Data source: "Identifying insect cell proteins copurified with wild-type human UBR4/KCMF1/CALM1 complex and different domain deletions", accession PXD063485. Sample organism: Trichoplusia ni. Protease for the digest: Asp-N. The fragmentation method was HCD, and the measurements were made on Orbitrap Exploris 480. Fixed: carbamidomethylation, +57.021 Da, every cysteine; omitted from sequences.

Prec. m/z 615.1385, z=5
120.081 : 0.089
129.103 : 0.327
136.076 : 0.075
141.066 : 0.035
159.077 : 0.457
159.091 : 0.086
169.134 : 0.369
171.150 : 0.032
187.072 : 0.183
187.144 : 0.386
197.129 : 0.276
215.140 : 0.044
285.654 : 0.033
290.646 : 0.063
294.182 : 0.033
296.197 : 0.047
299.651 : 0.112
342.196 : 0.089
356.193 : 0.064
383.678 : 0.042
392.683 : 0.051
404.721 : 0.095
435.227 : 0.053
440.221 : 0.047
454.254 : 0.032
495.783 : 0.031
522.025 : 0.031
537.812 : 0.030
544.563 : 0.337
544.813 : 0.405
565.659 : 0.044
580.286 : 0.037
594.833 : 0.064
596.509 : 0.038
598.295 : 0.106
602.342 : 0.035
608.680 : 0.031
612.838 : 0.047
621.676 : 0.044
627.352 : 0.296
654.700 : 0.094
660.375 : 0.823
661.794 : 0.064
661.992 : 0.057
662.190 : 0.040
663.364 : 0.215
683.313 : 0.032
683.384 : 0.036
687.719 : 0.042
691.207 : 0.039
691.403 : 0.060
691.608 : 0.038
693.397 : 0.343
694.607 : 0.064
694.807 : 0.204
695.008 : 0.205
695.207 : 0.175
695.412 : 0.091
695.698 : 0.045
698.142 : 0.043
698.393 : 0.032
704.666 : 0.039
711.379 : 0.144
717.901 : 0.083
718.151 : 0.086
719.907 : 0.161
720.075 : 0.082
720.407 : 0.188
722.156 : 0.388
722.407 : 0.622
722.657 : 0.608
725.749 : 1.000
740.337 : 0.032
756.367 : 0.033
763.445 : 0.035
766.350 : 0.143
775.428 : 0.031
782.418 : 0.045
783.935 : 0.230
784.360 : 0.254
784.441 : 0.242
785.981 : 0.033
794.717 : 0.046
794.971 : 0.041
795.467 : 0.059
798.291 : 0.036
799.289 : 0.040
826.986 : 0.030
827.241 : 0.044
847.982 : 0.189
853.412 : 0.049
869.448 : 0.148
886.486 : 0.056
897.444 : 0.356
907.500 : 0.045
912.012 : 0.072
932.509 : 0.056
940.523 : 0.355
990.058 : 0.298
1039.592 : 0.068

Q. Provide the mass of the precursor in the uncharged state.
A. M = (m/z − 1.00728) × 5 = 3070.656 Da.

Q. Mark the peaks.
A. imm. F = 120.081 | a2 = 159.077 | internal PV-CO = 169.134 | b2 = 187.072 | internal TL-CO = 187.144 | internal PV = 197.129 | internal TL = 215.140 | internal PVV = 296.197 | internal QLN = 356.193 | b7-H2O^2+ = 383.678 | b7^2+ = 392.683 | b8-H2O^2+ = 440.221 | y8^2+ = 537.812 | y13^3+ = 565.659 | y9^2+ = 594.833 | internal PNRET = 598.295 | y15^3+ = 627.352 | y16^3+ = 660.375 | y10^2+ = 663.364 | b6 = 683.313 | y17^3+ = 693.397 | internal PNRETL = 711.379 | y11^2+ = 719.907 | y11^2+ M+1 = 720.407 | y18^3+ = 725.749 | a7 = 756.367 | y19^3+ = 763.445 | b7-H2O = 766.350 | y12-NH3^2+ = 775.428 | y12^2+ = 783.935 | b7 = 784.360 | y12^2+ M+1 = 784.441 | y13^2+ = 847.982 | a8 = 869.448 | b8 = 897.444 | y14^2+ = 912.012 | y15^2+ = 940.523 | y16^2+ = 990.058 | y17^2+ = 1039.592

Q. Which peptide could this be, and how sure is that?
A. DAPNRETLPVVGQKQIHNRIQQLNFR
Confidence in the match: 99%